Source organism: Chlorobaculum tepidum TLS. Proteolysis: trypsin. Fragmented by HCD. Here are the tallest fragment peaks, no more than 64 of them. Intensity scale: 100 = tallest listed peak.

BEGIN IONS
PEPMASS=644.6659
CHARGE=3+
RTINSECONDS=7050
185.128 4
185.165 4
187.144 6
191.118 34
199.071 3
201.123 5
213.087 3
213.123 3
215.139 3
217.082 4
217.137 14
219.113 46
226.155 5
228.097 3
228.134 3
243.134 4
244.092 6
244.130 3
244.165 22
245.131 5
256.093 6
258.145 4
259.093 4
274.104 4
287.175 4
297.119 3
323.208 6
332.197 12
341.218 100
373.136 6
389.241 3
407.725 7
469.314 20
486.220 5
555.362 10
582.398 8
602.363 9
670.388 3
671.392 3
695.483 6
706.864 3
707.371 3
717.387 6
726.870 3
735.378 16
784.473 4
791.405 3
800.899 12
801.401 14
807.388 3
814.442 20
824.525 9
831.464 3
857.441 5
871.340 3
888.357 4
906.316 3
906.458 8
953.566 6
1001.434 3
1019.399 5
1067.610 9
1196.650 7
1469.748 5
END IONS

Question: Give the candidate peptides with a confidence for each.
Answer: FAIMGSEENEEIIKPPK
Chance of being right: 99%

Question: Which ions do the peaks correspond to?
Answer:
244.165 → y2
341.218 → y3
469.314 → y4
582.398 → y5
695.483 → y6
824.525 → y7
953.566 → y8
1067.610 → y9
1196.650 → y10
706.864 → y12^2
1469.748 → y13
735.378 → y13^2
800.899 → y14^2
857.441 → y15^2
219.113 → b2
332.197 → b3
226.155 → y2-H2O
323.208 → y3-H2O
726.870 → y13-NH3^2
191.118 → a2
185.128 → int AI
199.071 → int SE-H2O
217.082 → int SE
217.137 → int IM-CO
243.134 → int EI
244.092 → int EN
245.131 → int IM
256.093 → int GSE-H2O
259.093 → int EE
274.104 → int GSE
373.136 → int EEN
486.220 → int NEEI
707.371 → y12^2 isotope
801.401 → y14^2 isotope
Further peaks fit a co-eluting peptide: TIAKDYDVLTPDGSVALR, charge 3, m/z 645.35; its peaks: b2 215.139, y6 602.363, y7 717.387, b7 807.388, y8 814.442, b8 906.458